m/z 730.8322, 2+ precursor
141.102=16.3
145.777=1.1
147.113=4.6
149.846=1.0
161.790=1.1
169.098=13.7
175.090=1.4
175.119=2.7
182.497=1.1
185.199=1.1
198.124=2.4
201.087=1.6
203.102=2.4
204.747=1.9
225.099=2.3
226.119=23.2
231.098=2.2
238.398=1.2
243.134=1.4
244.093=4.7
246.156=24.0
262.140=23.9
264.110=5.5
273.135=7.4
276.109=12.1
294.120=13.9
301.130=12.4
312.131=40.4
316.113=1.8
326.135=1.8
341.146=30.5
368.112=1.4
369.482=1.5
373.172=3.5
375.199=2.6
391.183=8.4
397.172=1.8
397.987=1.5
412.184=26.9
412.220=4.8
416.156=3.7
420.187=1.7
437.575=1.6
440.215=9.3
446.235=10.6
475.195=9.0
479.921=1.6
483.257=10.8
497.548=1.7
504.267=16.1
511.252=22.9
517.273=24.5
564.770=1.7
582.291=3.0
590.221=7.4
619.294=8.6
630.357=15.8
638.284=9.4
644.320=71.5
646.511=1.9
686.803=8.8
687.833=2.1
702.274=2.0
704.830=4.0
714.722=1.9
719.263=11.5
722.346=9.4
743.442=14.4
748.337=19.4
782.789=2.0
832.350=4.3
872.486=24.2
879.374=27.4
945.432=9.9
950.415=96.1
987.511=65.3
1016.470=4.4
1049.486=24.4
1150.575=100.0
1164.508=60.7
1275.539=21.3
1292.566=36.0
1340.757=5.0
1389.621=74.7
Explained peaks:
m/z 147.113: y1+
m/z 262.140: y2+
m/z 391.183: y3+
m/z 504.267: y4+
m/z 619.294: y5+
m/z 748.337: y6+
m/z 879.374: y7+
m/z 950.415: y8+
m/z 1049.486: y9+
m/z 1164.508: y10+
m/z 1292.566: y11+
m/z 1389.621: y12+
m/z 169.098: b2+
m/z 412.184: b4+
m/z 511.252: b5+
m/z 582.291: b6+
m/z 373.172: y3-H2O+
m/z 1275.539: y11-NH3+
m/z 686.803: y12-NH3++
m/z 141.102: a2+
m/z 483.257: a5+
m/z 198.124: int PQ-CO
m/z 226.119: int PQ
m/z 243.134: int LE
m/z 244.093: int QD
m/z 341.146: int PQD
m/z 440.215: int PQDV
Best candidate: APQDVAMEDLEDK
Posterior probability: 0.99
Also possible: none close
Modifications: none; Precursor error: -0.2 ppm; Share of listed intensity explained: 51%; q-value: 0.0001; Measured neutral mass: 1459.650 Da

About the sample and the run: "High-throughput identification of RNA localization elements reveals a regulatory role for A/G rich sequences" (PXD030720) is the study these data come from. This one is from Mus musculus. Sample details: material: RNA pull-down eluate from differentiated neuronal cell lysate; extract: desthiobiotinylated RNA affinity purification. The protein sample was treated with trypsin for digestion. Spectra were acquired on Q Exactive HF. The peak lists were processed by MaxQuant, which moves fragments of known charge to their 1+ m/z.